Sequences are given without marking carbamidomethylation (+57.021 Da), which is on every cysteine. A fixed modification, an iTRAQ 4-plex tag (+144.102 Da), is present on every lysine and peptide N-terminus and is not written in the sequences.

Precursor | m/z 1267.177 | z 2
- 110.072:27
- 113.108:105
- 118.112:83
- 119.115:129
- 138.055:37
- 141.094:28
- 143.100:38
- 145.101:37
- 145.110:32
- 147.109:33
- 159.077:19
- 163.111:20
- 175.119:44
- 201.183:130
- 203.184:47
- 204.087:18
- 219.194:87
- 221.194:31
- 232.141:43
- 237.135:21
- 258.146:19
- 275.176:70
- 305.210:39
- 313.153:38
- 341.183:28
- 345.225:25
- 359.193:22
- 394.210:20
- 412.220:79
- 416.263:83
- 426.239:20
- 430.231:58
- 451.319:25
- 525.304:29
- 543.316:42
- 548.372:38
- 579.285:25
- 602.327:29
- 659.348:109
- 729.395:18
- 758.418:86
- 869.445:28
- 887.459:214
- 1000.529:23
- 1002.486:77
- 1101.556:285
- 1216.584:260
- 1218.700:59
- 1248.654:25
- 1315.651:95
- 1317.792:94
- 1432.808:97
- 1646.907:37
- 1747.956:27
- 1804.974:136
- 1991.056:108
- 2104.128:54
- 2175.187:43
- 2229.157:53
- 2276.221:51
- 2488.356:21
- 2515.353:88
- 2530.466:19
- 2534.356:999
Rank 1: DFKVRVSYFGEQEDQALGR isolated at M+1
ID confidence: speculative
Also possible: MGPLQ[Deamidated]GDGGPALGGADVAPRLSPVR, speculative; MGPLQGDGGPALGGADVAPRLSPVR isolated at M+1, speculative; MGPLQGDGGPALGGADVAPR[Deamidated]LSPVR, speculative
Neutral mass: 2532.339 Da (M+1 peak)
Explained peaks (best match):
145.110: whole tag
175.119: y1
232.141: y2
345.225: y3
416.263: y4
659.348: y6

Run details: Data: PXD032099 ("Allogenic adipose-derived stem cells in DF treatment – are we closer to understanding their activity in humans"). Source species: Homo sapiens. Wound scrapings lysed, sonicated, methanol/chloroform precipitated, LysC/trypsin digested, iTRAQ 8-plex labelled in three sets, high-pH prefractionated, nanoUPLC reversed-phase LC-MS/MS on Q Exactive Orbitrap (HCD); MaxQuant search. Recorded for this sample: material: wound scraping; clinical group: neuropathic diabetic foot ulcer. The sample was digested using trypsin. Spectrometer: Q Exactive. Note that fragments of known charge are reported as if singly charged.